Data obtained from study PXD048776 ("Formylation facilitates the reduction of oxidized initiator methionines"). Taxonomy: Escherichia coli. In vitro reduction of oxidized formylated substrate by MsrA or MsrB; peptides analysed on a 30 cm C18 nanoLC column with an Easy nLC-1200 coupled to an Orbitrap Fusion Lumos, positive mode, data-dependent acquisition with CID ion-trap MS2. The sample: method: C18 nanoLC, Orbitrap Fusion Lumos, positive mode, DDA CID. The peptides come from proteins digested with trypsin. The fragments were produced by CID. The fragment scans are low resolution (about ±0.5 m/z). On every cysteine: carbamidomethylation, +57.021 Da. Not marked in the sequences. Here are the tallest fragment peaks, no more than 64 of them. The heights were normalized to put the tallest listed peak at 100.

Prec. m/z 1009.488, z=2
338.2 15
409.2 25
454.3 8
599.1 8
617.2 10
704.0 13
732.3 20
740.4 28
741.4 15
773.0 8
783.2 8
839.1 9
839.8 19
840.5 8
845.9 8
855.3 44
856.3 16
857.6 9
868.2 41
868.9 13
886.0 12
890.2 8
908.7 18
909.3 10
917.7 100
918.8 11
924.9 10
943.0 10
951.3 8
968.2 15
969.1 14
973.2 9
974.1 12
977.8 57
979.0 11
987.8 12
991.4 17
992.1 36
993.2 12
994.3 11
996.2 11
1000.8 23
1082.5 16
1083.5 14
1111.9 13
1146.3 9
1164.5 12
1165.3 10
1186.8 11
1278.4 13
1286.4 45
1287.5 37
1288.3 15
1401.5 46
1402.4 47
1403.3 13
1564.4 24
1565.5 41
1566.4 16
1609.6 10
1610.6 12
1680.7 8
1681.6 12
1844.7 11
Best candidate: LAVGLYDGM[Oxidation]NLDW[Dioxidation]LAYR (strong, 90%)
Molecular formula: C91H136N22O28S
Calculated monoisotopic mass: 2016.9615 Da
Share of listed intensity explained: 53%
Bond coverage: 11 of 16
Organism: Escherichia coli
Observed mass: 2016.961 Da
Order taken from the database: L1-A2, G4-L5, G8-M9, W13-L14, Y16-R17
Annotation: y15 2+ = 917.7; y11 isotope = 1402.4; y11 = 1401.5; y10 = 1286.4; y6 = 855.3; y14 2+ = 868.2; y10 isotope = 1287.5; y5 = 740.4; y3 = 409.2; y12 = 1564.4; b7 = 732.3; y8 = 1082.5; y6 isotope = 856.3; y7 = 968.2; y2 = 338.2; y5 isotope = 741.4; y8 isotope = 1083.5; b12 = 1278.4; b14 isotope = 1610.6; b14 = 1609.6; b6 = 617.2; b15 = 1680.7; y12 2+ = 783.2; y7-NH3 = 951.3; b6-H2O = 599.1; b5 = 454.3